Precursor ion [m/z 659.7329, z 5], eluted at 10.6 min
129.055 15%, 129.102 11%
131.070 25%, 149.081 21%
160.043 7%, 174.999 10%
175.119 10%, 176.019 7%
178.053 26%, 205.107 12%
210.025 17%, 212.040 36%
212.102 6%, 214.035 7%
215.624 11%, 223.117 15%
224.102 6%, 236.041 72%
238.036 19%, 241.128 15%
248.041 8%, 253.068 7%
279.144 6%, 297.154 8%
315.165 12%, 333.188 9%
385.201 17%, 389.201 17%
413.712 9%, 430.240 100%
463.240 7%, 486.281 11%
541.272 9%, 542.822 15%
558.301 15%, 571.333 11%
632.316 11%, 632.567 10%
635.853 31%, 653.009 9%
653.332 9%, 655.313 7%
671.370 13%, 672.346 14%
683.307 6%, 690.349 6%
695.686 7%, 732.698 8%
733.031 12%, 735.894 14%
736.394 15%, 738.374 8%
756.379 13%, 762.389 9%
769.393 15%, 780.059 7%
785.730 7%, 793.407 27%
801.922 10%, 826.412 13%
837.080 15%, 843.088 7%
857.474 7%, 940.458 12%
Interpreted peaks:
175.119 y1 +R
333.188 y3 +SA
430.240 y4 +P
215.624 y4^2+
558.301 y5 +Q
672.346 y6 +N
769.393 y7 +P
385.201 y7^2+
826.412 y8 +G
413.712 y8^2+
940.458 y9 +N
486.281 b10^2+
542.822 b11^2+ +I
571.333 b12^2+ +G
635.853 b13^2+ +E
671.370 b14^2+ +A
735.894 b15^2+ +E
793.407 b16^2+ +D
695.686 b20^3+
738.374 b21^3+ +Q
785.730 b23^3+ +AA
541.272 y5-NH3
655.313 y6-NH3
212.102 int PN
736.394 b15^2+ isotope
Plausible peptides:
1) GPARPRPAPAIGEAEDKENQQAANGPNQPSAR	99%
Modified residues: none
Calculated mass: 3293.6250 Da
Error: +1.0 ppm
Backbone bonds with an ion: 17 of 31
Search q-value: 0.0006

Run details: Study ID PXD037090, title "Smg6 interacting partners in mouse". Sampled organism(s): Mus musculus. Digested with trypsin. Which instrument and fragmentation? LTQ Orbitrap Elite and HCD.